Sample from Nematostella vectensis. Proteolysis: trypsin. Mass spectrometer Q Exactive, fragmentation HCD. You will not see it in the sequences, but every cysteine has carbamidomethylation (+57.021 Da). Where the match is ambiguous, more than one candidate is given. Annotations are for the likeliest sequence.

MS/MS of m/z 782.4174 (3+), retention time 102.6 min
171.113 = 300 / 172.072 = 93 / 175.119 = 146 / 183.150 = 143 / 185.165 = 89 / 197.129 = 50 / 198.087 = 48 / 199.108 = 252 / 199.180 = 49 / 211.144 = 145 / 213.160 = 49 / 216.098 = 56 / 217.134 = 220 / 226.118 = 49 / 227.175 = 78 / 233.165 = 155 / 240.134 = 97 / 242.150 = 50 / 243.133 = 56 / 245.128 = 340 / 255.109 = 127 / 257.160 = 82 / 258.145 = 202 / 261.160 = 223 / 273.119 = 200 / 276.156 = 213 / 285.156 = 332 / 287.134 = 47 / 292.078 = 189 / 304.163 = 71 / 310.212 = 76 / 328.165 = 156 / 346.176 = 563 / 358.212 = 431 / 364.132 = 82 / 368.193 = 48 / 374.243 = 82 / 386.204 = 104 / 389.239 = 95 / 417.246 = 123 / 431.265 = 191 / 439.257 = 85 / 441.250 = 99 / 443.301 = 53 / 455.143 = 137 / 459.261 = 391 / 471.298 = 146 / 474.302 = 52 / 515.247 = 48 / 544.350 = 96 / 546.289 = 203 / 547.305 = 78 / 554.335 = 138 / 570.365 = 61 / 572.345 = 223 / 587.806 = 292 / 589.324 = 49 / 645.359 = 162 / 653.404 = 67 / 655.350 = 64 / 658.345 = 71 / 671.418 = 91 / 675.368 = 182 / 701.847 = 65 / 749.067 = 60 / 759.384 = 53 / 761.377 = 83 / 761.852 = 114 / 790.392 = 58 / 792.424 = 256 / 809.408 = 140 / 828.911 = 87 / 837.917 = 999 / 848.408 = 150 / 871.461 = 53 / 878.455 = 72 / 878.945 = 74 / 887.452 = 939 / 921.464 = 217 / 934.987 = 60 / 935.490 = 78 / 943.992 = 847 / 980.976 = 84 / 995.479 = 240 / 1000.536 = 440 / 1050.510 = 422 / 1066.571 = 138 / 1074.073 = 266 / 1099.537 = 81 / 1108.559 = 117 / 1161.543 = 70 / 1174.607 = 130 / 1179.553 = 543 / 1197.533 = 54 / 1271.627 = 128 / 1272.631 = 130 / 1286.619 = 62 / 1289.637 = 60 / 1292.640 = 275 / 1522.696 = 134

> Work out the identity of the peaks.
a2 = 171.113, int(LV-CO) = 185.165, b2 = 199.108, int(LL-CO) = 199.180, int(LV) = 213.160, int(PF-CO) = 217.134, int(LL) = 227.175, int(FL-CO) = 233.165, int(IE) = 243.133, int(PF) = 245.128, y2-H2O = 258.145, int(FL) = 261.160, y2 = 276.156, int(GTQ) = 287.134, b3-H2O = 328.165, b3 = 346.176, int(PFL) = 358.212, int(FLL) = 374.243, int(VGTQ) = 386.204, y3 = 389.239, a4 = 431.265, b4-H2O = 441.250, b4 = 459.261, int(PFLL) = 471.298, a5 = 544.350, y5 = 547.305, b5-H2O = 554.335, int(PFLLV) = 570.365, b5 = 572.345, y10(2+) = 587.806, b6-H2O = 653.404, y6-NH3 = 658.345, b6 = 671.418, y6 = 675.368, y7 = 790.392, y14(2+) = 809.408, y15-H2O(2+) = 828.911, y15(2+) = 837.917, y16-H2O(2+) = 878.455, y16-NH3(2+) = 878.945, y16(2+) = 887.452, y17-H2O(2+) = 934.987, y17-NH3(2+) = 935.490, y17(2+) = 943.992, y18(2+) = 1000.536, y19(2+) = 1074.073, y10 = 1174.607, y11-H2O = 1271.627, y11-H2O+i = 1272.631, y11 = 1289.637

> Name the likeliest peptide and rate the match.
TPFLLVGTQVDLRDDQGTIEK
Estimated confidence: 99%

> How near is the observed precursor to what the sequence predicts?
Calc. m/z 782.4164, error +1.2 ppm.

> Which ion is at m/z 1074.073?
The peak at m/z 1074.073 is the ion y19(2+), which here means the last 19 residues (FLLVGTQVDLRDDQGTIEK), charge 2+.

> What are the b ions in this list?
b2, b3, b4, b5 and b6.